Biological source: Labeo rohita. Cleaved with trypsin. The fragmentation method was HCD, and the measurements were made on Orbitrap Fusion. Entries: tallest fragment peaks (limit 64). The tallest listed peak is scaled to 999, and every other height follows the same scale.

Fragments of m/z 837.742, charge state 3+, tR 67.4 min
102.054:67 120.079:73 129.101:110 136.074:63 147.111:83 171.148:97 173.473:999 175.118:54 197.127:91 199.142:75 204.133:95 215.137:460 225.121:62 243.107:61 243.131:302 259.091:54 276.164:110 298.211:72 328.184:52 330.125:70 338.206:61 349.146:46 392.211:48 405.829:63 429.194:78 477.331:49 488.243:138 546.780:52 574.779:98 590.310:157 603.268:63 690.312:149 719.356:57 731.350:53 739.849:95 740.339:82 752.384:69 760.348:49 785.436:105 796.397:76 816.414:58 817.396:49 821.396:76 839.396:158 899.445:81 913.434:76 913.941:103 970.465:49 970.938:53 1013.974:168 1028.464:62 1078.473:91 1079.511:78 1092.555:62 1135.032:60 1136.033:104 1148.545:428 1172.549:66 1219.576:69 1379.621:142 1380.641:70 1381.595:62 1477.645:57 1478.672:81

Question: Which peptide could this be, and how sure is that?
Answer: ELLESNFSLVGDDGTSKEPTSTGK, 99%

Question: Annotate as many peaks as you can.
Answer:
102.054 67 a1
120.079 73 Imm-F
129.101 110 y1-18
136.074 63 ?
147.111 83 y1
171.148 97 ?
173.473 999 ?
175.118 54 ?
197.127 91 ?
199.142 75 ?
204.133 95 y2
215.137 460 a2
225.121 62 b2-18
243.107 61 ?
243.131 302 b2
259.091 54 ?
276.164 110 ?
298.211 72 ?
328.184 52 ?
330.125 70 ?
338.206 61 b3-18
349.146 46 internal SNF
392.211 48 y4
405.829 63 ?
429.194 78 ?
477.331 49 ?
488.243 138 ?
546.780 52 y11^2
574.779 98 ?
590.310 157 y6
603.268 63 ?
690.312 149 y14^2
719.356 57 y7
731.350 53 y15-17^2
739.849 95 y15^2
740.339 82 ?
752.384 69 ?
760.348 49 ?
785.436 105 ?
796.397 76 y16^2
816.414 58 ?
817.396 49 ?
821.396 76 ?
839.396 158 ?
899.445 81 ?
913.434 76 y18^2
913.941 103 y18^2 13C
970.465 49 y19^2
970.938 53 ?
1013.974 168 y20^2
1028.464 62 ?
1078.473 91 ?
1079.511 78 ?
1092.555 62 y11
1135.032 60 y22^2
1136.033 104 ?
1148.545 428 ?
1172.549 66 ?
1219.576 69 ?
1379.621 142 y14
1380.641 70 ?
1381.595 62 ?
1477.645 57 ?
1478.672 81 y15

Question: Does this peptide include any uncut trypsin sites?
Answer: 1 altogether: after K17.

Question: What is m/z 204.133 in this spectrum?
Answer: At m/z 204.133 the ion is y2, which denotes the last 2 residues (GK), charge 1+.

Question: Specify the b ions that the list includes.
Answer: b2.

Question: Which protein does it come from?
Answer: PAT complex subunit CCDC47 (H4Q32_010114, A0ABQ8MU78), residues 175 to 198; the same sequence is also encoded elsewhere (other genes: 1).